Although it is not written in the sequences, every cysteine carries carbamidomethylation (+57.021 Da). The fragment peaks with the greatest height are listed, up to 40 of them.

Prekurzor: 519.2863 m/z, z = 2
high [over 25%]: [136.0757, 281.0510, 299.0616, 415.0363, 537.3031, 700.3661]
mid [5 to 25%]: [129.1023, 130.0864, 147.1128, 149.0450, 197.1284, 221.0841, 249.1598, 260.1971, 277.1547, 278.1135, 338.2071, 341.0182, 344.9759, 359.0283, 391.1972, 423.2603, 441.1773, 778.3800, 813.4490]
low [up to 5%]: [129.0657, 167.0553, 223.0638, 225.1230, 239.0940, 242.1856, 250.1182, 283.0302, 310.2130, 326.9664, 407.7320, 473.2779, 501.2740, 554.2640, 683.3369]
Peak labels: y1+ +K (147.11) | y2+ +L (260.20) | y3+ +Y (423.26) | y4+ +N (537.30) | y5+ +Y (700.37) | y6+ +L (813.45) | b2+ +(-17.03)-QI (225.12) | b3+ +L (338.21) | b4+ +Y (501.27) | b6+ +NY (778.38) | y1-H2O+ (129.10) | y1-NH3+ (130.09) | y2-H2O+ (242.19) | y5-NH3+ (683.34) | a2+ (197.13) | a3+ (310.21) | a4+ (473.28) | LY-CO internal (249.16) | YN-CO internal (250.12) | LY internal (277.15) | YN internal (278.11) | LYN internal (391.20) | YNY internal (441.18) | LYNY internal (554.26) | Y immonium (136.08)
Sequence: (-17.03)-QILYNYLK (almost certain, 99%)
Molecular formula: C51H76N10O13 | Calculated mass: 1036.5593 Da | Bonds covered: 6 of 7 | Protein: Cingulin-like protein 1 (CGNL1, Q0VF96) | Protein positions: 557-564 | Measured neutral mass: 1036.558 Da | Stretches of unproven order: Q1-I2

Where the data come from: The sample was sourced from Homo sapiens. Protein digestion was performed with trypsin. Fragment ions were generated by HCD.